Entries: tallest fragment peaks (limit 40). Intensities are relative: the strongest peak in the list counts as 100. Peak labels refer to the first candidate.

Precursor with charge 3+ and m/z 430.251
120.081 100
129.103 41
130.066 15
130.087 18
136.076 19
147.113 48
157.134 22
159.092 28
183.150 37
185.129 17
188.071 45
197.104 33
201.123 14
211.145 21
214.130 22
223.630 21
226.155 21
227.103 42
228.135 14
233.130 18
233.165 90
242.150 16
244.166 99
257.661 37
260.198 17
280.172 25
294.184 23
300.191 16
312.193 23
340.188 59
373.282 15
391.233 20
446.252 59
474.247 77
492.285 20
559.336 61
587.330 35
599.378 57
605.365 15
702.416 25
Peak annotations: 120.081 immonium F, 129.103 y1-18, 130.087 y1-17, 136.076 immonium Y, 147.113 y1, 183.150 internal LP-28, 197.104 b2-17, 211.145 internal LP, 214.130 b2, 226.155 y2-18, 244.166 y2, 294.184 y5-18(2+), 312.193 internal PLT, 391.233 y3, 446.252 a4, 474.247 b4, 492.285 y4, 559.336 a5, 587.330 b5, 605.365 y5, 702.416 y6
Ranking: {"GRPYLPLTFPK": "almost certain, 99%"}
Molecular formula: C63H97N15O14
Intensity explained: 59%
Protein match: Large ribosomal subunit protein uL2m (rml2, Q7SCX7)
Organism: Neurospora crassa
Measured neutral mass: 1287.731 Da

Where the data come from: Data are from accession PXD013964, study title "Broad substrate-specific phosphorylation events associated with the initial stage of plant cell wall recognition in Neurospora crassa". The sample derives from Neurospora crassa. Conditions of this sample: strain: FGSC 2489; genotype: wild type; medium: Vogel's salts, pre-grown on 2% sucrose; treatment: D-xylose; dose: 2 mM; time: 2 minute. Cleavage enzyme: trypsin. Mass spectrometer used: Q Exactive.